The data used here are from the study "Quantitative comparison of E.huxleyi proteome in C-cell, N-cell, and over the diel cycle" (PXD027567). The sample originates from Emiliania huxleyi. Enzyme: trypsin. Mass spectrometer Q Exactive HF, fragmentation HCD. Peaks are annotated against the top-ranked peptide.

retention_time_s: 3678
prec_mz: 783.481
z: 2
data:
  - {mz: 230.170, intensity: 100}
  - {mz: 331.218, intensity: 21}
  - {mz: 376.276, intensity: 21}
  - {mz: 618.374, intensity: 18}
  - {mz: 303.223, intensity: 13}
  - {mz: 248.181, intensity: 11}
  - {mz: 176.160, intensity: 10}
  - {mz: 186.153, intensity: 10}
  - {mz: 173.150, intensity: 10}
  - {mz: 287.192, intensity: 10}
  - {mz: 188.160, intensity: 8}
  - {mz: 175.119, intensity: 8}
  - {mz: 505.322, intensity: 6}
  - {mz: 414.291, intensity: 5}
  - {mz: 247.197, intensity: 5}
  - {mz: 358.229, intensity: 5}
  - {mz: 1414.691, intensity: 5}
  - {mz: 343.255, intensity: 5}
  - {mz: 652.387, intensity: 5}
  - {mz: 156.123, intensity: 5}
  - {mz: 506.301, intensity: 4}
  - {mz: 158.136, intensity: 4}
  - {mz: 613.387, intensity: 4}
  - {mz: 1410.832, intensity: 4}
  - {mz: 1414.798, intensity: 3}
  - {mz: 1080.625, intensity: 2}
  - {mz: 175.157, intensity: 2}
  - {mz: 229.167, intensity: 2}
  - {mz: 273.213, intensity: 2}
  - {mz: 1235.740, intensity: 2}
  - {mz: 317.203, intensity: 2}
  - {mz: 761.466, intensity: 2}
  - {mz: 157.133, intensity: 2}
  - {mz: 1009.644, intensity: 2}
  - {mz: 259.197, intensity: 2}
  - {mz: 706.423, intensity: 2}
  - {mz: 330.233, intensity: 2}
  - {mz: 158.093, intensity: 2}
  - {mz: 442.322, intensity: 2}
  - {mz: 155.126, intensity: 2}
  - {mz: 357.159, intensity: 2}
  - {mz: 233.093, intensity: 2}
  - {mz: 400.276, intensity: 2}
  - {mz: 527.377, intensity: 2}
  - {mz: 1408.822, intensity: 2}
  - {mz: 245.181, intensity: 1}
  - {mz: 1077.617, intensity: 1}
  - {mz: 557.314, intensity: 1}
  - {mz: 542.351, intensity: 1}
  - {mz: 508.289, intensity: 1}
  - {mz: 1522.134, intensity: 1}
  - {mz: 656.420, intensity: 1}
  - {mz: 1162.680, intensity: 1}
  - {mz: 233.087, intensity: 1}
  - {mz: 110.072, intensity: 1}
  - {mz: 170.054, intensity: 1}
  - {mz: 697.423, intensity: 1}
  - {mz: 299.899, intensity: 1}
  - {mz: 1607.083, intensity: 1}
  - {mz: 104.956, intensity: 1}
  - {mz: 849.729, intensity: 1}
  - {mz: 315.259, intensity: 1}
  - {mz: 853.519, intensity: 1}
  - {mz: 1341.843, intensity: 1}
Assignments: 376.276 y(1) | 505.322 y(2) | 652.387 y(3) | 1009.644 y(4) | 1235.740 y(6) | 618.374 y(6)²⁺ | 331.218 b(1) | 557.314 b(3) | 303.223 a(1) | 400.276 a(2) | 230.170 intact tag
Candidate: [TMT6plex]-TPEK[TMT6plex]FEK[TMT6plex] (prob. 90%)
Modifications: a TMT 6/10/11-plex tag on the N-terminus, a TMT 6/10/11-plex tag on K4 and a TMT 6/10/11-plex tag on K7 | Calculated mass: 1564.9433 Da | Cleavages seen: 5 of 6 | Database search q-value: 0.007 | Observed mass: 1564.947 Da | Residues whose order the peaks leave open: P2-E3